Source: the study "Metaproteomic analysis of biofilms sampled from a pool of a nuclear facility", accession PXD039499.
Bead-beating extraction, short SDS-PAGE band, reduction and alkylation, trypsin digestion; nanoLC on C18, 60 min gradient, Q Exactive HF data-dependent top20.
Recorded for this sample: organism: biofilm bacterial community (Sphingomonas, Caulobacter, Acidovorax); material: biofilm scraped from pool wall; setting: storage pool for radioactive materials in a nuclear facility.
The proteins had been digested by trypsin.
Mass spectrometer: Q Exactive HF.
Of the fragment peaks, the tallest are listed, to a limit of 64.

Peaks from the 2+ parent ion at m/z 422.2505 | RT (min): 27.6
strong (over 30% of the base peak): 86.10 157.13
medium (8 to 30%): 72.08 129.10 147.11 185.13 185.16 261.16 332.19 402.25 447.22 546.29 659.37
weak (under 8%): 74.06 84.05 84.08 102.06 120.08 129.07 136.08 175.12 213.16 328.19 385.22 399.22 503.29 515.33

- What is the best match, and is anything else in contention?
  LALVDANK (prob. 99%)

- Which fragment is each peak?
  147.11 [y1], 261.16 [y2], 332.19 [y3], 447.22 [y4], 546.29 [y5], 659.37 [y6], 185.13 [b2], 129.10 [y1-18], 157.13 [a2], 185.16 [int(LV-28)], 213.16 [int(LV)], 328.19 [int(LVD)], 399.22 [int(ALVD)], 72.08 [imm. V], 84.08 [imm. K-17], 86.10 [imm. L/I]

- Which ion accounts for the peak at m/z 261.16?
  Peak m/z 261.16 -> y2: the last 2 residues (NK), charge 1+.

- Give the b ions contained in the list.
  b2.